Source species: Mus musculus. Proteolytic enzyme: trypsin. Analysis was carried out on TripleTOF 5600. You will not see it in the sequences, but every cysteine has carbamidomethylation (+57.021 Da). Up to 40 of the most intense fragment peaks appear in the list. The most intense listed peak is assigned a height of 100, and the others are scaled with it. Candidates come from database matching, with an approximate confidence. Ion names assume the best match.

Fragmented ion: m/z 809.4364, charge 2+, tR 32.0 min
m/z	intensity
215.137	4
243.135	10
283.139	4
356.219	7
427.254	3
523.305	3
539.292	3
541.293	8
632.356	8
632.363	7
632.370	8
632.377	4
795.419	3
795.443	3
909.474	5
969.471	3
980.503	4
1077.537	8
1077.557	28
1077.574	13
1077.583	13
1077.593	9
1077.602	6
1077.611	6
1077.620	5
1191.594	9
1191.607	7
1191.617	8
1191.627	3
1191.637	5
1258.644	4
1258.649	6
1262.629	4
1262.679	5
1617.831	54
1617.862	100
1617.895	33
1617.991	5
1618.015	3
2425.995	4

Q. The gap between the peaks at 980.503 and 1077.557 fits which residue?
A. The separation is 97.054, consistent with proline (P) at residue mass 97.053.

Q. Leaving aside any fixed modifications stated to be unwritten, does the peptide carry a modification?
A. Nope.

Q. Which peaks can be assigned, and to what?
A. 215.137: a(2), 243.135: b(2), 283.139: int ANP, 356.219: b(3), 427.254: b(4), 539.292: y(10)++, 541.293: b(5), 632.363: y(6), 795.419: y(7), 909.474: y(8), 969.471: b(9)-NH3, 980.503: y(9), 1077.557: y(10), 1191.594: y(11), 1262.629: y(12)

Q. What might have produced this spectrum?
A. ELLANPANYPSTVTK (99%)

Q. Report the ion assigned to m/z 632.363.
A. That's y(6) at m/z 632.363, in other words the last 6 residues (PSTVTK), charge 1+.

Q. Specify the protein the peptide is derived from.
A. Resistin-like alpha (Retnla, Q9EP95), residues 37 to 51; number of other genes with the same peptide: 1.